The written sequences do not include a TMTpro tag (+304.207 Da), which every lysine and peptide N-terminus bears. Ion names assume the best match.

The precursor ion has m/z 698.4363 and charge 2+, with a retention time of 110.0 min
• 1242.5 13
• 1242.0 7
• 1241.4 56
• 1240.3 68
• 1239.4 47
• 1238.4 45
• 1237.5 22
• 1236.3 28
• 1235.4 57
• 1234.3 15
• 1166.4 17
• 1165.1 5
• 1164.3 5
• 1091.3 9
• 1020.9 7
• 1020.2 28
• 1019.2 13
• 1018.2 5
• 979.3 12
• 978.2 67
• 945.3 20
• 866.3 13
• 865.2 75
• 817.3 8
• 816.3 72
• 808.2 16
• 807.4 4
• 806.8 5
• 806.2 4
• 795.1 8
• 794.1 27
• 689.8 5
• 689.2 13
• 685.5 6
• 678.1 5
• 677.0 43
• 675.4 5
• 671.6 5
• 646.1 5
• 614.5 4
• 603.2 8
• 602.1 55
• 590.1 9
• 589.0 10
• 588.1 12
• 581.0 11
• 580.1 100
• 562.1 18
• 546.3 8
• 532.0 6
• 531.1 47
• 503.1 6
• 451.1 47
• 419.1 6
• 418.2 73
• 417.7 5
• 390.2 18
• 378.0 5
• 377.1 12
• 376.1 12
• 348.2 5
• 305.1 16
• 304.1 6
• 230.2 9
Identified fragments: y2 at 580.1 | y5 at 865.2 | b1 at 418.2 | b5 at 816.3 | y6 at 978.2 | b3 at 602.1 | b2 at 531.1 | y1 at 451.1 | y4 at 794.1 | b6 at 945.3 | a1 at 390.2 | y2-H2O at 562.1 | y5 isotope at 866.3 | p-H2O++ at 689.2 | y6 isotope at 979.3 | y2 isotope at 581.0 | b5 isotope at 817.3 | b3 isotope at 603.2 | y4 isotope at 795.1 | b2 isotope at 532.0 | b1 isotope at 419.1 | a2 at 503.1
Proposed peptide: LIAVDEK, 90%
Modified residues: only the fixed ones | Precursor mass error: -3.6 ppm | Explained intensity: 52% | Bonds covered: 5 of 6 | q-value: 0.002 | Precursor neutral mass: 1394.858 Da | Order not fixed by the main ion series: V4-D5

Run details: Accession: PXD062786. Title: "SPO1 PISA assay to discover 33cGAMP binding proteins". Organism: Bacillus phage SPO1. Conditions of this sample: material: phage-infected cell lysate; extract: soluble protein after heat treatment (PISA); multiplexed conditions: buffer control, 3′3′-cGAMP 200 µM, 3′3′-cGG 200 µM; heat gradient 48–58 °C. The sample was digested using trypsin. Instrument = Orbitrap Eclipse; fragmentation = CID. Expect fragment mass errors of up to 0.5 m/z.